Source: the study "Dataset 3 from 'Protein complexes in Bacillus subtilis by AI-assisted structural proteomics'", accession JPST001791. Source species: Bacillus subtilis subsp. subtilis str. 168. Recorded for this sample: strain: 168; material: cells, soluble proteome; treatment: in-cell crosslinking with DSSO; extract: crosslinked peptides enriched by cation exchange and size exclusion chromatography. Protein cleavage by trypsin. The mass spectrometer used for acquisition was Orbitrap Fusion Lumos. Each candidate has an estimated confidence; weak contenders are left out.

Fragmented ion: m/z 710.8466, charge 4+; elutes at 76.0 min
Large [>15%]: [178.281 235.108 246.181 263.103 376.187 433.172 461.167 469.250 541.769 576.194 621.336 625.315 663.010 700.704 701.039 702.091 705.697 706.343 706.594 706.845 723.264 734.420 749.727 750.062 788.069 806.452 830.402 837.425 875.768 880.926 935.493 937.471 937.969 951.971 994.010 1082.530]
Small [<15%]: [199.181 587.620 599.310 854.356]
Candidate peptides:
* ESDFDFLLLTGDIAHKGDVYNEDVK | 0.90
Mods: none | Precursor mass error: +0.7 ppm | Intensity explained: 65% | Taxon: Bacillus subtilis | Neutral mass: 2839.357 Da | Order taken from the database: E1-F4, G11-D23, V24-K25
Annotation: 246.181: y2 | 830.402: y15(2+) | 880.926: y16(2+) | 587.620: y16(3+) | 937.471: y17(2+) | 625.315: y17(3+) | 994.010: y18(2+) | 663.010: y18(3+) | 700.704: y19(3+) | 749.727: y20(3+) | 788.069: y21(3+) | 854.356: b7 | 461.167: b4-H2O | 576.194: b5-H2O | 723.264: b6-H2O | 706.343: parent-H2O(4+) | 706.594: parent-NH3(4+) | 235.108: internal DF-CO | 263.103: internal DF | 376.187: internal DFL | 706.845: parent-NH3(4+) 13C | 750.062: y20(3+) 13C | 937.969: y17(2+) 13C
Likely also present: LHGLIGTNMIM(ox)NSIFGLER (3+, m/z 711.37): 621.336: y5 | 734.420: y6 | 806.452: b8 | 935.493: y8 | 1082.530: y9